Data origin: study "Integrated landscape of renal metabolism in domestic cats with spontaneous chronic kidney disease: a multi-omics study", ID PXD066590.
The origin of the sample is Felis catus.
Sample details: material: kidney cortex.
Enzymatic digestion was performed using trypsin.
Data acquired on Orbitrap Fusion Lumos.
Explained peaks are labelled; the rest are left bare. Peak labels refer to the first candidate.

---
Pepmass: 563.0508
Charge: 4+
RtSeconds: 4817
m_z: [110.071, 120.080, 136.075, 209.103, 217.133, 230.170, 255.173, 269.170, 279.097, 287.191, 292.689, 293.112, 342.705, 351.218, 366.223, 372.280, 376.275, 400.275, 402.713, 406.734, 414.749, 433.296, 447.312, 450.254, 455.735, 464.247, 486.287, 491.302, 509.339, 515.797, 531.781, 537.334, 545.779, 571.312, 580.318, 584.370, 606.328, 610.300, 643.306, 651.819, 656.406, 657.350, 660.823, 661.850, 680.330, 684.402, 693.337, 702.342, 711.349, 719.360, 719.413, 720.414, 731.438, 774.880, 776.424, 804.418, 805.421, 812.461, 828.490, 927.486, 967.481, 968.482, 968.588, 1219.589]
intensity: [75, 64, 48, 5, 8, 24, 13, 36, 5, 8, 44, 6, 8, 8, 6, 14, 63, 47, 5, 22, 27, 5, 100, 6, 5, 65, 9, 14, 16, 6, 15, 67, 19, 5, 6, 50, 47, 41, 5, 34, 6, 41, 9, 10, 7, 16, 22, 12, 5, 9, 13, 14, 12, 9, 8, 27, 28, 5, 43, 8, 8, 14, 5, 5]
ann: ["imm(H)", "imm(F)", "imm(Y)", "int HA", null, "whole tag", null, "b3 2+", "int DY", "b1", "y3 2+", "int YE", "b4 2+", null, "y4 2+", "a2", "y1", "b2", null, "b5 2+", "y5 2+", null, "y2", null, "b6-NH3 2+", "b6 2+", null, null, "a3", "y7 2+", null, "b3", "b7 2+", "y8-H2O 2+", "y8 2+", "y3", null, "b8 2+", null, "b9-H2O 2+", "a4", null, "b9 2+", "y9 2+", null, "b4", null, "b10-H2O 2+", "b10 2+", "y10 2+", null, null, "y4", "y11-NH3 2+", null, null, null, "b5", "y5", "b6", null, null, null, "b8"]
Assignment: (tmt)-GIHFQDYETTPFHAK(tmt)
Probability: 99%
Modified residues: a TMT 6/10/11-plex tag on the N-terminus and a TMT 6/10/11-plex tag on K15 | Elemental formula: C99[13C]8H155N23[15N]2O28 | Precursor error: +2.6 ppm | Share of listed intensity explained: 77% | Backbone bonds with an ion: 14 of 14 | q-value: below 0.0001 | Organism: Felis catus | Order not shown by the fragments: none